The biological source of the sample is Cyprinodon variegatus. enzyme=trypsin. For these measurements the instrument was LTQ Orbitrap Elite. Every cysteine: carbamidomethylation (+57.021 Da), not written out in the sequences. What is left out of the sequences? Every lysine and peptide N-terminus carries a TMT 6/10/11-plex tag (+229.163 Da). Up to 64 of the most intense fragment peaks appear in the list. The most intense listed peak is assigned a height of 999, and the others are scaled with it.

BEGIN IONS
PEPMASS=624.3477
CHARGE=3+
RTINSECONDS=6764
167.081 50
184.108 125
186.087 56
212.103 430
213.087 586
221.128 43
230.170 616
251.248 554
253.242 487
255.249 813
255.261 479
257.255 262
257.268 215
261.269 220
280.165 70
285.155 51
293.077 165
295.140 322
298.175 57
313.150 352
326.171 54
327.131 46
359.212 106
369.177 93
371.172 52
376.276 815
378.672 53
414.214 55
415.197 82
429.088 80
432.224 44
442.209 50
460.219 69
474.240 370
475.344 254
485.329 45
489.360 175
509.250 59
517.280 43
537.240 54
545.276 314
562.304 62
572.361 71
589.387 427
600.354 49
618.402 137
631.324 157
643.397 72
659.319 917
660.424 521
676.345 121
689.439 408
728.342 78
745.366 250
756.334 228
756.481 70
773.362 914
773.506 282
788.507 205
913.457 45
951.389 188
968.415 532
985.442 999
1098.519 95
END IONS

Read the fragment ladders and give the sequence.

The precursor, m/z 624.3477 with charge state 3+, has neutral mass 1870.021 Da.

The y ions, taken from the C-terminus, build up from water plus a proton (19.018):
y1 376.276: +357.258 = K(+229.16)
y2 475.344: +99.068 = V
y3 589.387: +114.043 = N
y4 660.424: +71.037 = A
y5 773.506: +113.082 = L/I
MH+ - last y ion: 1097.52 = a gap, not read here

The b series goes from the N-terminus, and its starting value is a proton (1.007):
b1 359.212: +358.205 = E with the terminal +229.16
b2 474.240: +115.028 = D
b3 545.276: +71.036 = A
b4 659.319: +114.043 = N
b5 773.362: +114.043 = N
b7 985.442: +212.080 = a mass that would fit D + P
b8 1098.519: +113.077 = L/I

Partial sequence: EDANN[212.080 Da]LLANVK. Read L as L or I.

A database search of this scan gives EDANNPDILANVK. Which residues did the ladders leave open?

212.080 = PD (calculated 212.080)
The peptide's calculated mass is 1870.020 Da.

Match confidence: 99%
Peak labels:
m/z 985.442: b7
m/z 659.319: b4
m/z 773.362: b5
m/z 376.276: y1
m/z 230.170: tag ion
m/z 213.087: int(PD)
m/z 968.415: b7-NH3
m/z 660.424: y4
m/z 212.103: int(NP)
m/z 589.387: y3
m/z 474.240: b2
m/z 545.276: b3
m/z 773.506: y5
m/z 475.344: y2
m/z 745.366: a5
m/z 756.334: b5-NH3
m/z 631.324: a4
m/z 184.108: int(NP-CO)
m/z 359.212: b1
m/z 1098.519: b8
m/z 643.397: y4-NH3
m/z 572.361: y3-NH3
m/z 756.481: y5-NH3
m/z 186.087: int(AN)
m/z 326.171: int(PDI)
m/z 285.155: int(ANV)
m/z 327.131: int(NPD)
m/z 517.280: a3